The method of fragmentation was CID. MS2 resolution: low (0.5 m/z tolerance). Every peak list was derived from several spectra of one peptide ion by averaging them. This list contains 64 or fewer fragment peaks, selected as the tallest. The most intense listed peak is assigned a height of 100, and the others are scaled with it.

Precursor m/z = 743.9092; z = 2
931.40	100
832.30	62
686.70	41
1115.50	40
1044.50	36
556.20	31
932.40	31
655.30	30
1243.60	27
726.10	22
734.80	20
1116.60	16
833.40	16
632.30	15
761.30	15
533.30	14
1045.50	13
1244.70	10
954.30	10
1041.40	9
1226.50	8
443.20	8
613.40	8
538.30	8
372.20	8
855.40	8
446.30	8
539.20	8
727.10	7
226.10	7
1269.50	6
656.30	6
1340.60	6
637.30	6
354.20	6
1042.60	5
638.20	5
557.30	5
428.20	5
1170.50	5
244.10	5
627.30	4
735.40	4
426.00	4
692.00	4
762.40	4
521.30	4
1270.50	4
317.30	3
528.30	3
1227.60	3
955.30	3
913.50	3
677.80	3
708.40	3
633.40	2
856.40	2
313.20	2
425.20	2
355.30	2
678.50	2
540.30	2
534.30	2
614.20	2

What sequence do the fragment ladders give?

Precursor neutral mass is 1485.804 Da (m/z 743.9092, charge state 2+).

Beginning at water plus a proton (19.018), read the y ions from the C-terminus:
y(n) 446.30: +427.28 = an unassigned stretch
y(n) 533.30: +87.00 = S
y(n) 632.30: +99.00 = V
y(n) 761.30: +129.00 = E
y(n) 832.30: +71.00 = A
y(n) 931.40: +99.10 = V
y(n) 1044.50: +113.10 = L/I
y(n) 1115.50: +71.00 = A
y(n) 1243.60: +128.10 = K/Q
Between the last y ion and the whole peptide (MH+): 243.21 = a gap that fits D + K/Q, or E + N, or G + W, or R + S (order open)

Start at 1.007 (a proton) and follow the b series from the N-terminus:
b2 244.10: +243.09 = a gap that fits D + K/Q, or E + N, or G + W, or R + S (order open)
b4 443.20: +199.10 = a gap that fits A + K/Q (order open)
b5 556.20: +113.00 = L/I
b6 655.30: +99.10 = V
b8 855.40: +200.10 = a gap that fits A + E, or C + P, or L/I + S, or T + V (order open)
b9 954.30: +98.90 = V
b10 1041.40: +87.10 = S
b11 1170.50: +129.10 = E
b12 1269.50: +99.00 = V
b13 1340.60: +71.10 = A
From the end of the b ladder to the whole peptide (MH+, less water): 128.20 = K/Q

Result: [243.09](K/Q)ALVAEVSEVA(K/Q), incomplete where a mass is shown. L = Leu or Ile.

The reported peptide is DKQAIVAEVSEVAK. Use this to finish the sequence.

243.09 Da is DK, whose residues add up to 243.122.
Calculated mass 1485.804 Da; observed 1485.804 Da.

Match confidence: very strong, 99%
Fragment matches: 226.10 [b(2)-18], 244.10 [b(2)], 354.20 [b(3)-18], 425.20 [b(4)-18], 428.20 [y(4)-18], 443.20 [b(4)], 446.30 [y(4)], 528.30 [a(5)], 533.30 [y(5)], 534.30 [y(5) 13C], 538.30 [b(5)-18], 556.20 [b(5)], 557.30 [b(5) 13C], 613.40 [y(12)-18^2], 627.30 [a(6)], 632.30 [y(6)], 633.40 [y(6) 13C], 637.30 [b(6)-18], 655.30 [b(6)], 656.30 [b(6) 13C], 686.70 [y(13)^2], 708.40 [b(7)-18], 734.80 [precursor-18^2], 761.30 [y(7)], 762.40 [y(7) 13C], 832.30 [y(8)], 833.40 [y(8) 13C], 855.40 [b(8)], 856.40 [b(8) 13C], 913.50 [y(9)-18], 931.40 [y(9)], 932.40 [y(9) 13C], 954.30 [b(9)], 955.30 [b(9) 13C], 1041.40 [b(10)], 1042.60 [b(10) 13C], 1044.50 [y(10)], 1045.50 [y(10) 13C], 1115.50 [y(11)], 1116.60 [y(11) 13C], 1170.50 [b(11)], 1226.50 [y(12)-17], 1227.60 [y(12)-17 13C], 1243.60 [y(12)], 1244.70 [y(12) 13C], 1269.50 [b(12)], 1270.50 [b(12) 13C], 1340.60 [b(13)]